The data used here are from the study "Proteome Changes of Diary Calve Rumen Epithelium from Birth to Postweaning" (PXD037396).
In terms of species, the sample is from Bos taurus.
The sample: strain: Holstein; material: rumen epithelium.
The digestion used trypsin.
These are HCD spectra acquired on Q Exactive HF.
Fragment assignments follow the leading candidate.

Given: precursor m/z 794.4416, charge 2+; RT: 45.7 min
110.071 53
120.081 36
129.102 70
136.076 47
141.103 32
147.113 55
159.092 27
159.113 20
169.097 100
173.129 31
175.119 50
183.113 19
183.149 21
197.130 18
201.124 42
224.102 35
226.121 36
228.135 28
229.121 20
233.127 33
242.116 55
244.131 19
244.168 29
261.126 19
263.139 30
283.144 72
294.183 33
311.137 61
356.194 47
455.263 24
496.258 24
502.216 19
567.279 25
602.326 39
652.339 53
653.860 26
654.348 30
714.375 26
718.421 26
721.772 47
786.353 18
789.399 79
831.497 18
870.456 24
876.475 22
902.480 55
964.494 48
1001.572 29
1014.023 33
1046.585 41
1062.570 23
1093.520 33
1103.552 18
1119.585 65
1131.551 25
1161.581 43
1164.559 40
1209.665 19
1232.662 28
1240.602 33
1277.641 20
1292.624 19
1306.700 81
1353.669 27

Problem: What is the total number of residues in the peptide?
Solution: Number of residues: 15.

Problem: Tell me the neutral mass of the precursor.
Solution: Applying (m/z − 1.00728) × 2 yields 1586.869 Da.

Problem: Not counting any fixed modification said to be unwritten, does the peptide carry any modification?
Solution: None.

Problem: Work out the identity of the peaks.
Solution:
- y1, 147.113
- y7, 718.421
- y8, 831.497
- y10, 1046.585
- y11, 1209.665
- y12, 1306.700
- y12++, 653.860
- b2, 169.097
- b8, 870.456
- y1-H2O, 129.102
- a2, 141.103
- immonium Y, 136.076

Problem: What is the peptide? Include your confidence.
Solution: APLPYSQISGLNSLK, 0.99

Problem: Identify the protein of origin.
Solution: GPI-anchor transamidase component PIGS (PIGS, Q3SZL5), residues 44 to 58.